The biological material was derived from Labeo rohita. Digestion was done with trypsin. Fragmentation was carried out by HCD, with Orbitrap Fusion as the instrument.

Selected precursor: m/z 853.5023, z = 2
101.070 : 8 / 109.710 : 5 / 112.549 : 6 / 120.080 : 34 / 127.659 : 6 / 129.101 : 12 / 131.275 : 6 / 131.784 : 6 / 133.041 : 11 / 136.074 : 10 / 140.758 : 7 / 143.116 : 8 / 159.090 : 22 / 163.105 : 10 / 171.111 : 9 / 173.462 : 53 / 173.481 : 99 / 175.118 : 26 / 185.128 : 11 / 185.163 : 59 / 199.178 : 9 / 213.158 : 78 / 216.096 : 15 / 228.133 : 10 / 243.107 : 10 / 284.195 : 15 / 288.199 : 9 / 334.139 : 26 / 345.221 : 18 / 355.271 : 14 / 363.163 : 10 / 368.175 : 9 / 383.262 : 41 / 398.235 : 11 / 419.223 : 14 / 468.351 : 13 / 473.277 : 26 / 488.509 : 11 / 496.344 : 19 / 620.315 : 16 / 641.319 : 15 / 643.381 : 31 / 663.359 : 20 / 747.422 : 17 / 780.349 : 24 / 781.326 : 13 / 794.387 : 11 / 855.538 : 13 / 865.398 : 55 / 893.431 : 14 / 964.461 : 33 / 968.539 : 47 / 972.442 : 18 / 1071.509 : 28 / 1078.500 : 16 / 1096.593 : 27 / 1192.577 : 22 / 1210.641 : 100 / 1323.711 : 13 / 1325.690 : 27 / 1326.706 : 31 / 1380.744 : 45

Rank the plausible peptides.
IVIGINQDPLGIQGIR, probability 99%

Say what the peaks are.
imm Q 101.070
y1 175.118
a2 185.163
b2 213.158
int. IGI 284.195
y2 288.199
y3 345.221
b4 383.262
int. IGIN 398.235
a5 468.351
y4 473.277
b5 496.344
y6 643.381
y14++ 747.422
y9 968.539
y10 1096.593
y11 1210.641
y12 1323.711
y13 1380.744

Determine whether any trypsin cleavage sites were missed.
Missed sites: 0.